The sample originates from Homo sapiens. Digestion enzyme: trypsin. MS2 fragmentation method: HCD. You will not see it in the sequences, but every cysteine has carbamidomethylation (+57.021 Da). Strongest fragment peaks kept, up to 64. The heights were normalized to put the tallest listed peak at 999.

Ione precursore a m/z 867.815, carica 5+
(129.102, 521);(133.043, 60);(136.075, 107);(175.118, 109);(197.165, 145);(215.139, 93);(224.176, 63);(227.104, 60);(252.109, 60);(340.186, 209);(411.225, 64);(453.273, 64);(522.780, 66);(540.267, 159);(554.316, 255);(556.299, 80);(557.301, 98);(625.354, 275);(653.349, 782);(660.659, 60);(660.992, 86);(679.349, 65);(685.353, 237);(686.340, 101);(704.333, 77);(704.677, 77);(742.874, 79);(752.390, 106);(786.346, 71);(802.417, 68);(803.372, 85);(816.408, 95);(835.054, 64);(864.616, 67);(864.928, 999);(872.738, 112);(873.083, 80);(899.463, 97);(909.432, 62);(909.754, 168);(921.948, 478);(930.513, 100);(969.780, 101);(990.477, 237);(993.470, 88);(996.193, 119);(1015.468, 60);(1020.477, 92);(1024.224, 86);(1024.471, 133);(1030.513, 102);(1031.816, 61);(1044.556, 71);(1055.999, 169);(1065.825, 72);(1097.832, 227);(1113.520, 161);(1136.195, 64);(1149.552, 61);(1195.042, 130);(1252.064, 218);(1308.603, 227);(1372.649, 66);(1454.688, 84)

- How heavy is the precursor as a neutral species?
  4334.039 Da, where the mass equals 5 times (m/z − 1.00728).

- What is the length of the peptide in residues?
  Number of residues: 36.

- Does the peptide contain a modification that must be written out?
  No.

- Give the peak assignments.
  175.118 y1, 685.353 y11^2, 742.874 y12^2, 816.408 y13^2, 864.928 y14^2, 921.948 y15^2, 990.477 y16^2, 660.659 y16^3, 1055.999 y17^2, 704.333 y17^3, 1113.520 y18^2, 1195.042 y19^2, 1252.064 y20^2, 835.054 y20^3, 1308.603 y21^2, 872.738 y21^3, 1372.649 y22^2, 969.780 y23^3, 993.470 y24^3, 1031.816 y25^3, 1097.832 y27^3, 802.417 b7, 930.513 b8, 1044.556 b9, 522.780 b9^2, 679.349 b12^2, 224.176 b2-18, 252.109 internal-HN, 133.043 Imm-C(cam), 136.075 Imm-Y, 660.992 y16^3 13C

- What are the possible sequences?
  {"KILSACEKNPTDAYQLNYDMHNPFDICAASYRPIYR": "confident"}